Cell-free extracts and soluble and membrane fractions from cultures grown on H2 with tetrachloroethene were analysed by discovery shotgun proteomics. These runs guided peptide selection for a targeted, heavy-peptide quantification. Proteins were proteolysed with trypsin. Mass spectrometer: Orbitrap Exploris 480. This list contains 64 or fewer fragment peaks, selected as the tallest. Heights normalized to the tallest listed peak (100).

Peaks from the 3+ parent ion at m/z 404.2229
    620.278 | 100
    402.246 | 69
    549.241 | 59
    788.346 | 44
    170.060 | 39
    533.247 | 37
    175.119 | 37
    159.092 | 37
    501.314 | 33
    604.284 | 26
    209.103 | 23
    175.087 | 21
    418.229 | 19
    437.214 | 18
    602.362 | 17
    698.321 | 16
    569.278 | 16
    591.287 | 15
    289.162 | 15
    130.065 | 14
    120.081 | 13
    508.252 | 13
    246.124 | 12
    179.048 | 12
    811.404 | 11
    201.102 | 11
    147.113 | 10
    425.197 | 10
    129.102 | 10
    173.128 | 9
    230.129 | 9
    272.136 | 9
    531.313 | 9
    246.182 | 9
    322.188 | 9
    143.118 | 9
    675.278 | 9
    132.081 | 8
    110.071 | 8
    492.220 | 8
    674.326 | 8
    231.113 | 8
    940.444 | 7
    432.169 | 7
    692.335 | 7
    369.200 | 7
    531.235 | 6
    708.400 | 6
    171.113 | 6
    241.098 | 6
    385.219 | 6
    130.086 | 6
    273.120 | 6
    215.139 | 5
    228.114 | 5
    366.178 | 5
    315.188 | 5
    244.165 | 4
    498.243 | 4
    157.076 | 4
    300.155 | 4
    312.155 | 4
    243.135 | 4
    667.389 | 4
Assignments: 402.246 = y3, 175.119 = y1, 501.314 = y4, 209.103 = b2, 437.214 = b4, 602.362 = y5, 591.287 = b6-H2O, 289.162 = y2, 508.252 = b5, 272.136 = y2-NH3, 322.188 = b3, 110.071 = Imm-H, 692.335 = b7-H2O, 385.219 = y3-NH3, 366.178 = int(HLD), 300.155 = int(LDA)
Candidates:
#1 AHLDATTVLNR (99%)
Elemental formula: C51H87N17O17
Share of listed intensity explained: 29%
Bonds covered: 9 of 10
Precursor neutral mass: 1209.647 Da
Cleavage: one end was not made by the enzyme